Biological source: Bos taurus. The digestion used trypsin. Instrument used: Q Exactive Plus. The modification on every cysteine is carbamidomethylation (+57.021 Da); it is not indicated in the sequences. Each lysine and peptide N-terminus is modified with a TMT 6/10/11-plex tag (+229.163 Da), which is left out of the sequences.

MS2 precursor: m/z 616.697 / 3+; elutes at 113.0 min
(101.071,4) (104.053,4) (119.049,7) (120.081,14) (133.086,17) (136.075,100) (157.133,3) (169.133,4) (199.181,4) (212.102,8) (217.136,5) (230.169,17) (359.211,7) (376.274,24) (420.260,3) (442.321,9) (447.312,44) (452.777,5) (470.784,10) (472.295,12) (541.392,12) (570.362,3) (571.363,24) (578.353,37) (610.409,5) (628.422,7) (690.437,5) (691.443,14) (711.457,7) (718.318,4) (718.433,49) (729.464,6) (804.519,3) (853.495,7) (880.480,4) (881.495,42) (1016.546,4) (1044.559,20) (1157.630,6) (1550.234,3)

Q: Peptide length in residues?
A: Residue count: 11.

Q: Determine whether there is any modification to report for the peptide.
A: No modification to report.

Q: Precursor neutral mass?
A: 1847.069 Da [(m/z − 1.00728) × 3].

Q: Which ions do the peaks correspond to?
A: 376.274 y1 +K; 447.312 y2 +A; 578.353 y3 +M; 804.519 y5 +LI; 359.211 b1 +E; 472.295 b2 +L; 571.363 b3 +V; 718.433 b4 +F; 881.495 b5 +Y; 1044.559 b6 +Y; 690.437 a4; 853.495 a5; 104.053 Imm-M; 120.081 Imm-F; 136.075 Imm-Y; 230.169 cleaved tag

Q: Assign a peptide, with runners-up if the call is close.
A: ELVFYYLIMAK
Probability correct: 0.99